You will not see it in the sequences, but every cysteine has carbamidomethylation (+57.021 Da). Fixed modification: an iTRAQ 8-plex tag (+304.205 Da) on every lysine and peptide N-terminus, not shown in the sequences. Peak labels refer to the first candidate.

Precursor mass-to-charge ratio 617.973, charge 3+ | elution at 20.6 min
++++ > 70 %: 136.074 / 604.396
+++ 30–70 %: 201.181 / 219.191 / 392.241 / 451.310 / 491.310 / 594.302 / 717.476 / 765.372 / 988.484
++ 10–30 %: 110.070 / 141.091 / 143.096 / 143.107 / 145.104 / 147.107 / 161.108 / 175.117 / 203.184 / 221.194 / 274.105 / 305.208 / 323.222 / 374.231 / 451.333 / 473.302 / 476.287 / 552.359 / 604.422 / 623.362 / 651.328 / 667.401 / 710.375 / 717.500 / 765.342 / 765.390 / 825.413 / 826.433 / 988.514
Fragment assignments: y1 = 175.117 | y4 = 476.287 | y5 = 623.362 | y6 = 710.375 | y7 = 825.413 | y8 = 988.484 | b1 = 392.241 | b3 = 594.302 | b4 = 651.328 | b5 = 765.372 | Y immonium = 136.074
Interpretation: SSDGNVYDSFTISR 99%
Mods: only the fixed ones; Calculated mass: 1850.8953 Da; Share of listed intensity explained: 32%; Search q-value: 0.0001; Neutral mass: 1850.897 Da

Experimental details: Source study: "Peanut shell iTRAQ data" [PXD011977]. This one is from Arachis hypogaea. The sample: run type: fraction series; material: shell; extract: high-pH reversed-phase peptide fraction; itraq channels: mixed treatment conditions. Proteins were proteolysed with trypsin. Acquired on TripleTOF 5600.